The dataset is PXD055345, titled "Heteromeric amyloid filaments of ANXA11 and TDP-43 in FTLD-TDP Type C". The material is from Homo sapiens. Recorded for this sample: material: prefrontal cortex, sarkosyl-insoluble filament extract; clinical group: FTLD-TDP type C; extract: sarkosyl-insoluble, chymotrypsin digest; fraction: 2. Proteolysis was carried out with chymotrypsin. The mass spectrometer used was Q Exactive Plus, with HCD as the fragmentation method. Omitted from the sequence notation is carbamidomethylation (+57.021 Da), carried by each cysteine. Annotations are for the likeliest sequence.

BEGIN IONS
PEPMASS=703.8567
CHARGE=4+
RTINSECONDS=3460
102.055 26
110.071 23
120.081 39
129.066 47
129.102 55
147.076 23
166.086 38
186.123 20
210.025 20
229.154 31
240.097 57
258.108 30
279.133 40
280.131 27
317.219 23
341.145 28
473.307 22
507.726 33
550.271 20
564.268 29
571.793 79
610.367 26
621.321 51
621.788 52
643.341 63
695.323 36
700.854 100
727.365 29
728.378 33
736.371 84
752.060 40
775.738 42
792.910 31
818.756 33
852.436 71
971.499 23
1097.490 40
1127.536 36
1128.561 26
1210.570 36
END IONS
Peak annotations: 317.219 y3, 473.307 y5, 610.367 y6, 643.341 y13 2+, 700.854 y14 2+, 736.371 y15 2+, 792.910 y16 2+, 728.378 y21 3+, 752.060 y22 3+, 775.738 y23 3+, 818.756 y24 3+, 852.436 y25 3+, 258.108 b2, 727.365 y15-H2O 2+, 240.097 b2-H2O, 341.145 b3-H2O, 1097.490 b10-H2O, 1210.570 b11-H2O, 102.055 a1, 186.123 int GK, 110.071 immonium H
Putative peptide: EQTEAAAREEILAN[Deamidated]GGSLSHHHGVGKL
Est. probability: 98%
Could also be: nothing close
Calculated monoisotopic mass: 2811.3900 Da | Mass error: +2.7 ppm | Share of listed intensity explained: 55% | Cleavages seen: 12 of 26 | Protein's organism: Homo sapiens | Neutral mass: 2811.398 Da | Order not fixed by the main ion series: E1-Q2, A7-I11, G15-H21, G23-V24, G25-L27